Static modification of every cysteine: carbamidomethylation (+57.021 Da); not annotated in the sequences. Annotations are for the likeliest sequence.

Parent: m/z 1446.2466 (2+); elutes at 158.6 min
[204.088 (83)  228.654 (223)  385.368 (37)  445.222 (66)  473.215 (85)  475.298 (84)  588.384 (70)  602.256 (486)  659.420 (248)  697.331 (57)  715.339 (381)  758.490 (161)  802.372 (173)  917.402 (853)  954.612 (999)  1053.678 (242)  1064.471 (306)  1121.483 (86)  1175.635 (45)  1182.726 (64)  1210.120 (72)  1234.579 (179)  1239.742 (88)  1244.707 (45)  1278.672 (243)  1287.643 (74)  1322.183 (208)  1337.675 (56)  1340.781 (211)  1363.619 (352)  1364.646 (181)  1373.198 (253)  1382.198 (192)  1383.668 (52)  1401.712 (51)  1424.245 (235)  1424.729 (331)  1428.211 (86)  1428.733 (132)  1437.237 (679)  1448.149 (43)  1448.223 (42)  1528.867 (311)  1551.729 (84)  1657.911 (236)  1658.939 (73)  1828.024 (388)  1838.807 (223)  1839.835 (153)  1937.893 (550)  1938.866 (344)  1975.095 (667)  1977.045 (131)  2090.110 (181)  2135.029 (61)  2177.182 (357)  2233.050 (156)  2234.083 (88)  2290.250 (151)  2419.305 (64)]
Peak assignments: {"y4": 475.298, "y5": 588.384, "y6": 659.420, "y7": 758.490, "y9": 954.612, "y10": 1053.678, "y11": 1182.726, "y12": 1239.742, "y13": 1340.781, "y15": 1528.867, "y16": 1657.911, "y18": 1828.024, "y19": 1975.095, "y20": 2090.110, "y21": 2177.182, "y22": 2290.250, "y23": 2419.305, "y24^2": 1278.672, "y25^2": 1322.183, "b4": 473.215, "b5": 602.256, "b6": 715.339, "b7": 802.372, "b8": 917.402, "b9": 1064.471, "b10": 1121.483, "b11": 1234.579, "b12": 1363.619, "b17": 1838.807, "b18": 1937.893, "b21": 2233.050, "b25^2": 1337.675, "b26^2": 1373.198, "b6-H2O": 697.331, "a4": 445.222, "parent-H2O^2": 1437.237}
Interpretation: TFSHELSDFGLESTTGEVPVVAIRTAK
Assignment confidence: 99%
Formula: C128H203N33O43; Calculated mass: 2890.4713 Da; Mass error: +2.6 ppm; Backbone bonds with an ion: 22 of 26; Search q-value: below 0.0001; Source protein: Protein disulfide-isomerase A3 (Pdia3, P27773); Residues: 306-332; Order taken from the database: T1-F2, S13-T14, P19-V20, R24-T25

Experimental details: Taxonomy: Mus musculus. Experimental condition: material: primary hepatocytes; genotype: liver-specific Cluh knockout. The sample was digested using trypsin. How were the spectra acquired? On Q Exactive, using HCD.